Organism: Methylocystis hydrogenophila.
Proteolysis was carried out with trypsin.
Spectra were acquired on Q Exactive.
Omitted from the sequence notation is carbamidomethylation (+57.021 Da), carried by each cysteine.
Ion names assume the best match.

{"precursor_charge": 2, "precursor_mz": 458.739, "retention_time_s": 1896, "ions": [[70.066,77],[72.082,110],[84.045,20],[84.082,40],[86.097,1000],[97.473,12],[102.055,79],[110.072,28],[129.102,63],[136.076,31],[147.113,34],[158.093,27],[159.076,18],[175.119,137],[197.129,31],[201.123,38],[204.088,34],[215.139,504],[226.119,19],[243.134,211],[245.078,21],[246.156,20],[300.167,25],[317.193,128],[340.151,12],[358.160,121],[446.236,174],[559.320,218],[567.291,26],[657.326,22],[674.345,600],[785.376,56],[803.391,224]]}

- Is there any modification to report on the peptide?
  No, nothing to report.

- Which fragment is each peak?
  175.12  y1
246.16  y2
317.19  y3
446.24  y4
559.32  y5
674.35  y6
803.39  y7
243.13  b2
358.16  b3
158.09  y1-NH3
300.17  y3-NH3
657.33  y6-NH3
785.38  y7-H2O
340.15  b3-H2O
215.14  a2
245.08  internal ED
84.05  E-H2O immonium
86.10  L/I immonium
102.06  E immonium

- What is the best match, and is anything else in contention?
  LEDLEAAR (confidence 0.99)

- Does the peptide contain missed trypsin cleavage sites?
  No missed sites.

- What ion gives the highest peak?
  At m/z 86.097: L/I immonium, corresponding to the immonium ion of leucine or isoleucine.

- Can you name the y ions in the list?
  y1, y2, y3, y4, y5, y6 and y7.